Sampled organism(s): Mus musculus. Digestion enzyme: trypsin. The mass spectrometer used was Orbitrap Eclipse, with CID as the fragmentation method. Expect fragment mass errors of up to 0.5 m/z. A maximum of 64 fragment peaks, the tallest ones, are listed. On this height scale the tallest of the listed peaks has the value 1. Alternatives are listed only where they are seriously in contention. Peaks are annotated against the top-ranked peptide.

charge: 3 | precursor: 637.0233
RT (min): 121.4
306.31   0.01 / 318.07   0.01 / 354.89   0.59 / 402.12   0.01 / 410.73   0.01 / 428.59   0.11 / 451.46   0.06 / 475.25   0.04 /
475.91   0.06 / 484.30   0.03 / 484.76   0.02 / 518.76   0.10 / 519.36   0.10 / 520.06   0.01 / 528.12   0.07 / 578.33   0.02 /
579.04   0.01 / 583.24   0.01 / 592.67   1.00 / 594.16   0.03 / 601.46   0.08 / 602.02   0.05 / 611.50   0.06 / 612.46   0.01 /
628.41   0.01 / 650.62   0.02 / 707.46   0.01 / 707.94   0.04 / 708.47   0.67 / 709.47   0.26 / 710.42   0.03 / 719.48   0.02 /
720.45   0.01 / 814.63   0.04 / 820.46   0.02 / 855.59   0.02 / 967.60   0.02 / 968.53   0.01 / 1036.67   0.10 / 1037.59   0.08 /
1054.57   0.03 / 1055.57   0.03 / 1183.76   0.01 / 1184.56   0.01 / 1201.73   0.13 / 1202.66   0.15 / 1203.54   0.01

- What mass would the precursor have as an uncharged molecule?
  Computed: 1908.048 Da. Method: (m/z − 1.00728) × 3.

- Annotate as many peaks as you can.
  451.46 (y1 +K[TMTpro]) | 611.50 (y2 +C[Carbamidomethyl]) | 708.47 (y3 +P) | 354.89 (y3^2) | 428.59 (y4^2 +F) | 967.60 (b6) | 484.30 (b6^2) | 1054.57 (b7 +S) | 528.12 (b7^2) | 1201.73 (b8 +F) | 601.46 (b8^2) | 475.25 (b6-H2O^2) | 1036.67 (b7-H2O) | 518.76 (b7-H2O^2) | 592.67 (b8-H2O^2) | 612.46 (y2 13C) | 709.47 (y3 13C) | 968.53 (b6 13C) | 1037.59 (b7-H2O 13C)

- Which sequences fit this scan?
  [TMTpro]-PLGFTFSFPC[Carbamidomethyl]K[TMTpro] (99%)

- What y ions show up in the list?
  y1, y2, y3 and y4.